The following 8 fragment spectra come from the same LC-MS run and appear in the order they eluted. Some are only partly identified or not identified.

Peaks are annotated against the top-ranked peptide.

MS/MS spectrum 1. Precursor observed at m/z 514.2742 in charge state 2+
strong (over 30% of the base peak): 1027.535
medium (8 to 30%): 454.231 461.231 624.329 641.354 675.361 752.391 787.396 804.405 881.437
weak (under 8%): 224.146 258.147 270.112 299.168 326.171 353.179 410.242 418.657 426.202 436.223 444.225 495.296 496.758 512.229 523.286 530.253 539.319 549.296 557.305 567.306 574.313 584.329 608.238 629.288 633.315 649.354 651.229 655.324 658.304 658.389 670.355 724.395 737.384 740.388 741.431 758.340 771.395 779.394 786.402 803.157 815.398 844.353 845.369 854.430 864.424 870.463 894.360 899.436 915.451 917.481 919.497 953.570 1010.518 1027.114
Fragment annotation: nothing assigned
Proposed sequence: no reliable match

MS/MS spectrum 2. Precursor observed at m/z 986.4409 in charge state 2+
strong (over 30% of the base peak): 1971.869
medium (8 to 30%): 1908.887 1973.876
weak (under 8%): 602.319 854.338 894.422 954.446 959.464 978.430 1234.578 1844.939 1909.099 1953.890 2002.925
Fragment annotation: y5 602.319, y10 1234.578, prec-CH4SO^2 954.446
Proposed sequence: M(+31.99)SMKEVDEQM(+15.99)LNVQNK
Reliability: very weak
Next best: MSM(+31.99)KEVDEQM(+15.99)LNVQNK [very weak]

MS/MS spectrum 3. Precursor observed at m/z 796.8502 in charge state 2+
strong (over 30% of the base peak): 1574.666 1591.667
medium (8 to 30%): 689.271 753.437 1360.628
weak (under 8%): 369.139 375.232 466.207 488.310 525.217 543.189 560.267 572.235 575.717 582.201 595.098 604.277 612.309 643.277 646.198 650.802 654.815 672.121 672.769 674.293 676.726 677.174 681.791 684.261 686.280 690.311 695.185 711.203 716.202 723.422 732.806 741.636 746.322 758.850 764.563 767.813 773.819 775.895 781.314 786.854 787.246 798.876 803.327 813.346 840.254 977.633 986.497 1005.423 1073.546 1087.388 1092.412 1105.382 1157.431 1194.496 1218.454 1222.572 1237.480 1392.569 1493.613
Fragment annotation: y3 375.232, y4 488.310, y6 753.437, y12 1493.613, b6 711.203, b7 840.254, b9 1105.382, b10 1218.454, y10-H2O 1222.572
Proposed sequence: VDNDENEHQLSLR with an aluminium ion in place of three protons (+23.958 Da) (unlocalised)
Reliability: very weak

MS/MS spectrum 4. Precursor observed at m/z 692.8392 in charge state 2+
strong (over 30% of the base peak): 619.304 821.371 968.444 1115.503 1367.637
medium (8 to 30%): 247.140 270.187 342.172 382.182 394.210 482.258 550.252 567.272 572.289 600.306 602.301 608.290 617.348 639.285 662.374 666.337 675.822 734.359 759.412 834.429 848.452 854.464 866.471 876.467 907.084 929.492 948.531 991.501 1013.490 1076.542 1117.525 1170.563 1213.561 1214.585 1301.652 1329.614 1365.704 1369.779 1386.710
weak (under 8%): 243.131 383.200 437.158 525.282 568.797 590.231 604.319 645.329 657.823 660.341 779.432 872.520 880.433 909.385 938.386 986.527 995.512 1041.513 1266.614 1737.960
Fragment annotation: y6 619.304, y8 821.371, y9 968.444, y10 1115.503, y11 1214.585, y6-NH3 602.301, int(VFF) 394.210
Proposed sequence: VAVFFSN(+0.98)GQTASR
Reliability: strong
Bond coverage: 5 of 12
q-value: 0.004
From protein: Collagen alpha-5(VI) chain (COL6A5, A8TX70)
Residues: 1867-1879

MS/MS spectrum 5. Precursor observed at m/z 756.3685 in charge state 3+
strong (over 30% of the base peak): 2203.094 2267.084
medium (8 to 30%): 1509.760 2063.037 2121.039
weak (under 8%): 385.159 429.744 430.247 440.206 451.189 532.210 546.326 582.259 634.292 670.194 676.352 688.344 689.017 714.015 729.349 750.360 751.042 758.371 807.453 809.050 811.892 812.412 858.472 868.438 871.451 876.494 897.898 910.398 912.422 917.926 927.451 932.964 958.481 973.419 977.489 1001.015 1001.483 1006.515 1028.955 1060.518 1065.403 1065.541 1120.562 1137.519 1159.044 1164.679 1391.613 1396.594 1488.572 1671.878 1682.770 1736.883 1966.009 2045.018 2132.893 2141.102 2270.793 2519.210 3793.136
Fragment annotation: y5 546.326, y10^2 634.292, y13^2 811.892, y14^2 868.438, y15^2 932.964, y16 1966.009, y17 2063.037, y17^3 688.344, y18^2 1060.518, b5 532.210, b7 758.371, b8 871.451, y8-NH3 958.481, y17-H2O 2045.018, b4-H2O 385.159, b8-CH4SO 807.453, prec-H2O^3 750.360, prec 2267.084
Proposed sequence: M(+15.99)GPTELLIEM(+31.99)EDWKGDKVK
Reliability: very weak
Next best: M(+15.99)GPTELLIEMEDW(+31.99)KGDKVK [very weak]

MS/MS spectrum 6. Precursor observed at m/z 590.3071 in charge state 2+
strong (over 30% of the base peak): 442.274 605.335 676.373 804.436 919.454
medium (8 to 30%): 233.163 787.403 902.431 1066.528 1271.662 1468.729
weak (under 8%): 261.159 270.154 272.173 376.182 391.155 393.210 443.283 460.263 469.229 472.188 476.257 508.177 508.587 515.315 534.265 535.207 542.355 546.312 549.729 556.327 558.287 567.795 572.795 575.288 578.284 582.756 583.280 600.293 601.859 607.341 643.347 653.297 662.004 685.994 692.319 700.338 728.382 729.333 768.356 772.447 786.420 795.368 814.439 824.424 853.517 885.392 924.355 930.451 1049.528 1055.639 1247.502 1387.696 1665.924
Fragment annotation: nothing assigned
Proposed sequence: none found

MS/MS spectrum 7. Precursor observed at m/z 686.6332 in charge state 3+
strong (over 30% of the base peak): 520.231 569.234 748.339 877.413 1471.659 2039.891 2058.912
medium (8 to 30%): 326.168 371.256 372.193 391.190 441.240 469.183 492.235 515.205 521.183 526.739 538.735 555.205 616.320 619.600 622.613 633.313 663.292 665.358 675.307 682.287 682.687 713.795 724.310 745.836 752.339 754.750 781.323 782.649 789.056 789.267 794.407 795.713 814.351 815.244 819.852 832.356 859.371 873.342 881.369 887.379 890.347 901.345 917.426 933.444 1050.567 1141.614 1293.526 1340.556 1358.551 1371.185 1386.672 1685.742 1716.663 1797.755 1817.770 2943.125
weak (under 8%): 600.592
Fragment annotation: y3 391.190, y4 520.231, y5 633.313, y6 748.339, y7 901.345, y8^2 515.205, y11 1358.551, y11-H2O 1340.556, y15-H2O 1797.755, b11-NH3 1293.526
Proposed sequence: ELESQISELQEDLESER, carrying an aluminium ion in place of three protons (+23.958 Da) at an undetermined site
Reliability: strong
From protein: Myosin-9 (MYH9, P35579)
Residues: 1108-1124

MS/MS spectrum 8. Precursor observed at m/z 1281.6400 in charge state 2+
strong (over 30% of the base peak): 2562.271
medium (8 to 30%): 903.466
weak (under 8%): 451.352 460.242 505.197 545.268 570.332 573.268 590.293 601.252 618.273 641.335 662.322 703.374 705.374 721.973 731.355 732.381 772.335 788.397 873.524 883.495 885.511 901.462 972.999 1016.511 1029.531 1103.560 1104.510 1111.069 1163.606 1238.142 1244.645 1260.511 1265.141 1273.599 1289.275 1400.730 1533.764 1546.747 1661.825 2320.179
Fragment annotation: y6 662.322, y8 903.466, y10 1103.560, y14 1533.764, y15 1661.825, y18^2 972.999, b4 505.197, b7 788.397, b8 901.462, b9 1029.531, b14 1546.747, b5-NH3 601.252, prec 2562.271
Proposed sequence: NDFQLIGIQD(-18.01)GYLSLLQDSGEVR
Reliability: very weak

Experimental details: Source species: Homo sapiens. Conditions of this sample: material: esophageal biopsy. The peptides come from proteins digested with trypsin. Instrument: timsTOF Pro 2.